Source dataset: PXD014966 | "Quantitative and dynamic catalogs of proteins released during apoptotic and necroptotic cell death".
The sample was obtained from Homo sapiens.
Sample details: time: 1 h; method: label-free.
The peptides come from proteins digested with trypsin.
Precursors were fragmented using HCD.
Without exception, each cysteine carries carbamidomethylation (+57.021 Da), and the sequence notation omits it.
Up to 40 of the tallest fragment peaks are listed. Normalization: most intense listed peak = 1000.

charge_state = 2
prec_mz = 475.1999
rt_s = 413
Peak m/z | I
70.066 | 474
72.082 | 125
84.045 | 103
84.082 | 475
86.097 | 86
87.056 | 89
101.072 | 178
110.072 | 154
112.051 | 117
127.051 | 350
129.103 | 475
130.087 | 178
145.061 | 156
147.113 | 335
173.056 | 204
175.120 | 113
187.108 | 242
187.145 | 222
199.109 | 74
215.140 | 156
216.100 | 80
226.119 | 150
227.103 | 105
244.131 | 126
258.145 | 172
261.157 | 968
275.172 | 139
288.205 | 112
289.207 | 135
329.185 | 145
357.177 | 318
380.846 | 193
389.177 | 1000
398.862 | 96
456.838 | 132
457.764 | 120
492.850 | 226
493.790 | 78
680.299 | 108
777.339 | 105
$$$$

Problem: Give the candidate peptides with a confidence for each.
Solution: GDPEM[Oxidation]EQK
Assignment confidence: 0.99

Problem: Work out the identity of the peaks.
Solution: [(389.18, "y_6++"), (84.08, "Imm-K-NH3"), (129.10, "y_1-H2O"), (70.07, "Imm-P"), (147.11, "y_1"), (357.18, "y_6-CH4SO++"), (173.06, "b_2"), (130.09, "y_1-NH3"), (101.07, "Imm-Q"), (258.15, "y_2-NH3"), (145.06, "a_2"), (275.17, "y_2"), (680.30, "y_5"), (777.34, "y_6"), (84.05, "Imm-E-H2O")]

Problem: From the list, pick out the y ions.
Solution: y1, y2, y5 and y6.

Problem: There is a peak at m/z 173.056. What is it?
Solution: The identity of the m/z 173.056 peak is b_2: the first 2 residues (GD), charge 1+.

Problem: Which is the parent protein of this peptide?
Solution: Phosphoribosylformylglycinamidine synthase (PFAS, O15067), residues 487 to 494.